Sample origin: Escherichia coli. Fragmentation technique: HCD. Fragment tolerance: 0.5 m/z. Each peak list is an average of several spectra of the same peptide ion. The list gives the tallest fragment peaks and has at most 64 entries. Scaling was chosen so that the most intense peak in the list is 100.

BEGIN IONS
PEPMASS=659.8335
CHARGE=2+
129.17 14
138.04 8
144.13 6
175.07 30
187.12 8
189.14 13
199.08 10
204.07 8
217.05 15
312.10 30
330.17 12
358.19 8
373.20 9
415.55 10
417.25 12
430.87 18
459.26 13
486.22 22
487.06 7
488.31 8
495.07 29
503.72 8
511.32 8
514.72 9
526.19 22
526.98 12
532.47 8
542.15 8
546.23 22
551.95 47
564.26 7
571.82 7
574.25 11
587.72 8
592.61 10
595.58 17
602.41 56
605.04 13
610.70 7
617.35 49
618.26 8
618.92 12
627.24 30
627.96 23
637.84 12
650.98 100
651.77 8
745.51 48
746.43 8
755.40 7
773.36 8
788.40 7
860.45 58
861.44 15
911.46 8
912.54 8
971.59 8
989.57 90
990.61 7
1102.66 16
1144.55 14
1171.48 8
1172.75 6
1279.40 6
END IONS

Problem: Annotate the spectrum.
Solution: 175.07 y1 +R; 417.25 y3 +NK; 546.23 y4 +E; 617.35 y5 +A; 745.51 y6 +K; 373.20 y6++; 860.45 y7 +D; 430.87 y7++; 989.57 y8 +E; 1102.66 y9 +L; 551.95 y9++; 602.41 y10++ +T; 217.05 b2 +DT; 330.17 b3 +L; 459.26 b4 +E; 574.25 b5 +D; 773.36 b7 +KA; 1144.55 b10 +ENK; 971.59 y8-H2O; 486.22 y8-H2O++; 199.08 b2-H2O; 312.10 b3-H2O; 755.40 b7-H2O; 189.14 a2; 650.98 precursor-H2O++; 618.26 y5 13C; 746.43 y6 13C; 861.44 y7 13C; 990.61 y8 13C

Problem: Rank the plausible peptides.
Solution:
  DTLEDKAENKR, very high

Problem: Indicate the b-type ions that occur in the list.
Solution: b2, b3, b4, b5, b7 and b10.